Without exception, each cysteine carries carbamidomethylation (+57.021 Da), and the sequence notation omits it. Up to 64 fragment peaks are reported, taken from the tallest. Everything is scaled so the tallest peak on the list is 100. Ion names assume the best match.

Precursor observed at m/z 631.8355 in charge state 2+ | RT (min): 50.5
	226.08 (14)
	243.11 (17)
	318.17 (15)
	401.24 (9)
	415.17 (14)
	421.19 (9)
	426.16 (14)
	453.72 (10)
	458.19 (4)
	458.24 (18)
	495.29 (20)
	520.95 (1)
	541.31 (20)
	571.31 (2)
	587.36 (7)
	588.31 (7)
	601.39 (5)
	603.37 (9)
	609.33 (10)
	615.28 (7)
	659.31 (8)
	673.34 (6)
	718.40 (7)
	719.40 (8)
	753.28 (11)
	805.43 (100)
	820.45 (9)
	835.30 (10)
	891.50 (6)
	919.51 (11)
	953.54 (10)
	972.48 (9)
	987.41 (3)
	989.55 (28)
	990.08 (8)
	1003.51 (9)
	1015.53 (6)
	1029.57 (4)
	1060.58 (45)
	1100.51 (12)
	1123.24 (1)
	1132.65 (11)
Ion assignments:
ion	m/z
b5+	458.24
y9++	495.29
y5+	603.37
y6+	718.40
y7+	805.43
y9+	989.55
b10+	1015.53
y10+	1060.58
Likeliest peptide: MAAALSDLELTK
Posterior probability: 99%
PTMs: none
Molecular formula: C54H95N13O19S
Calculated mass: 1261.6588 Da
Mass error: -1.9 ppm
Backbone bonds with an ion: 6 of 11
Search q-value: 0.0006
Source protein: Uncharacterized protein (CHLRE_13g564400v5, A8HRH3)
Position in protein: 48-59
Taxon: Chlamydomonas reinhardtii
Stretches of unproven order: M1-A2, A4-L5, L8-L10, T11-K12

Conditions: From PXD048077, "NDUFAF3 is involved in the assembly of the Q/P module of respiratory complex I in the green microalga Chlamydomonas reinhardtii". The sample is from Chlamydomonas reinhardtii. Recorded for this sample: material: purified mitochondria; extract: immunoprecipitation eluate. Proteolysis was carried out with trypsin. MS instrument: Q Exactive.